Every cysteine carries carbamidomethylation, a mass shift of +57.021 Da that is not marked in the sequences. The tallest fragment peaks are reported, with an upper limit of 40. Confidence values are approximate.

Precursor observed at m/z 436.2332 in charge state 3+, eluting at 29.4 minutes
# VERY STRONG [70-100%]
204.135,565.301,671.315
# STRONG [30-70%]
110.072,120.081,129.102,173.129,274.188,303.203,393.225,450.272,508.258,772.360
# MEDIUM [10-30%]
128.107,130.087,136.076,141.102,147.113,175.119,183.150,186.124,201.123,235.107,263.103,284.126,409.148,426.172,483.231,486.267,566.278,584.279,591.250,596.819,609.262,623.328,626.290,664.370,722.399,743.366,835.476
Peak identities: 147.113 y1; 204.135 y2; 303.203 y3; 450.272 y4; 565.301 y5; 664.370 y6; 596.819 y11²⁺; 129.102 y1-H2O; 130.087 y1-NH3; 186.124 y2-H2O; 426.172 b4-NH3; 626.290 b6-NH3; 120.081 F immonium
Shortlist:
1. NGDRVTVDFVGK 99%
PTMs: none | Molecular formula: C56H91N17O19 | Error: +7.7 ppm | Explained intensity: 40% | Cleavages seen: 7 of 11 | Precursor neutral mass: 1305.678 Da

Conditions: Sample source (organism): Burkholderia sp. H5.7(2011). Sample conditions: strain: SRS-46; genome: SAMN08567954; material: cells; treatment: untreated (no uranium); dose: 0 µM uranium; time: 1 day; medium: 4 M medium with 0.04% yeast extract. Proteins were proteolysed with trypsin. Data were collected on Q Exactive.